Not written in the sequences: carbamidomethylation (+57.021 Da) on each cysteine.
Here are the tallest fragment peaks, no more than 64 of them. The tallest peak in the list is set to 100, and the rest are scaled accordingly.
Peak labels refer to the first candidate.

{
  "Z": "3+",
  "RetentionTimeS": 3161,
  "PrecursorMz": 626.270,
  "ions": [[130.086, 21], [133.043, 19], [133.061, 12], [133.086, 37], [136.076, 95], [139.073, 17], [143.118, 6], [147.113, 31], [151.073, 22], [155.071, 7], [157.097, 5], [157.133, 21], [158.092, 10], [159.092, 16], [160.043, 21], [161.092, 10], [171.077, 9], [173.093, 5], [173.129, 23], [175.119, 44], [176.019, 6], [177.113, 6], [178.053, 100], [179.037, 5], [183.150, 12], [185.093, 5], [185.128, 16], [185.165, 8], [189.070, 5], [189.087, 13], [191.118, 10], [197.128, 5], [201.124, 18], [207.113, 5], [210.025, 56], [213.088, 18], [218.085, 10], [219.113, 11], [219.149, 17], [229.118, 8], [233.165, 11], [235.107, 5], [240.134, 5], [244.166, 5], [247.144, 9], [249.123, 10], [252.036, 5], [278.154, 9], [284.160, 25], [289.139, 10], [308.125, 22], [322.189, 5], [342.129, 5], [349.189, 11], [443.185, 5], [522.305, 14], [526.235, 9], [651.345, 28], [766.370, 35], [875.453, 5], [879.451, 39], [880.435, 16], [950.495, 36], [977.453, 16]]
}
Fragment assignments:
130.086 y1-17
133.043 imm. C(cam)
136.076 imm. Y
147.113 y1
159.092 imm. W
278.154 y2
308.125 b3
342.129 int(PDE)
349.189 y3
526.235 b5
977.453 y8
Leading candidate: SGYAFVDCPDETWAMK (high, 90%)
Chemical formula: C83H117N19O27S2
Theoretical neutral mass: 1875.7808 Da
Intensity explained: 23%
Backbone bonds with an ion: 6 of 15
Precursor neutral mass: 1875.788 Da
Order not shown by the fragments: S1-Y3, A4-F5, V6-C8, P9-W13

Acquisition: Source organism: Xenopus laevis. The study isolates L-bodies, RNA-protein condensates involved in RNA localization in Xenopus oocytes, and characterizes their proteome. Cross-linked stage II oocyte lysate was separated by size-exclusion chromatography, and void-volume fraction pools were immunoprecipitated with antibodies against an hnRNP protein or Staufen, or with control IgG, for LC-MS/MS. Proteins were proteolysed with trypsin. The instrument was Q Exactive.